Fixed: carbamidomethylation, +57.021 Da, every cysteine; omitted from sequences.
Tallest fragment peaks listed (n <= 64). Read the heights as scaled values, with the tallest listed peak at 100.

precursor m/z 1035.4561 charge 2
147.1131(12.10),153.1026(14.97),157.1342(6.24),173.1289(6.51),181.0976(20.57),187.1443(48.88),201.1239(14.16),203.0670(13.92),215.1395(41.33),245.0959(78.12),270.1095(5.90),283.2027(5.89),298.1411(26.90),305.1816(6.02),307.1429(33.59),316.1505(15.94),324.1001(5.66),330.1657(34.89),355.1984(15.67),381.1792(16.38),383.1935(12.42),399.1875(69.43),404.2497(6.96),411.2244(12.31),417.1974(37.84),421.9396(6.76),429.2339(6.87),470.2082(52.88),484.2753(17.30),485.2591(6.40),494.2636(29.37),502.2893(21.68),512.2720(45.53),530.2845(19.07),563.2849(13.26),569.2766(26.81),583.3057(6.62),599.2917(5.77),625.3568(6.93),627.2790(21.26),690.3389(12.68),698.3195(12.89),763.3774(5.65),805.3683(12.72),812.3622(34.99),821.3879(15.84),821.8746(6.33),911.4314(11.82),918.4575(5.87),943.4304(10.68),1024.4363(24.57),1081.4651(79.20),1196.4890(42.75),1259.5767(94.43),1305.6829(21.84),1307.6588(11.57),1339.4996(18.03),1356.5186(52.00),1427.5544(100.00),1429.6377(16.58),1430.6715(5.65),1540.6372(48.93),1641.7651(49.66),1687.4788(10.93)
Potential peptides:
#1 TLDSIIACDGPDNEVYCK (0.90)
Calculated monoisotopic mass: 2068.9082 Da
Backbone bonds with an ion: 15 of 17
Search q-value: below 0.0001
Taxon: Drosophila melanogaster
Ions assigned:
147.1131: y1
307.1429: y2
470.2082: y3
569.2766: y4
698.3195: y5
812.3622: y6
1024.4363: y8
1081.4651: y9
1196.4890: y10
1356.5186: y11
1427.5544: y12
1540.6372: y13
215.1395: b2
330.1657: b3
417.1974: b4
530.2845: b5
1339.4996: y11-NH3
399.1875: b4-H2O
512.2720: b5-H2O
625.3568: b6-H2O
187.1443: a2
502.2893: a5
173.1289: SI-CO internal
201.1239: SI internal
203.0670: DS internal
270.1095: DGP internal
298.1411: LDS-H2O internal
316.1505: LDS internal
324.1001: YC internal
429.2339: LDSI internal

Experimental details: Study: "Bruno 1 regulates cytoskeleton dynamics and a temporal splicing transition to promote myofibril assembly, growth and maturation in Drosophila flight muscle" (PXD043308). The sample material stems from Drosophila melanogaster. Recorded for this sample: material: flight muscle. Enzyme used for proteolysis: trypsin. The instrument was Q Exactive HF, and the fragmentation method was HCD.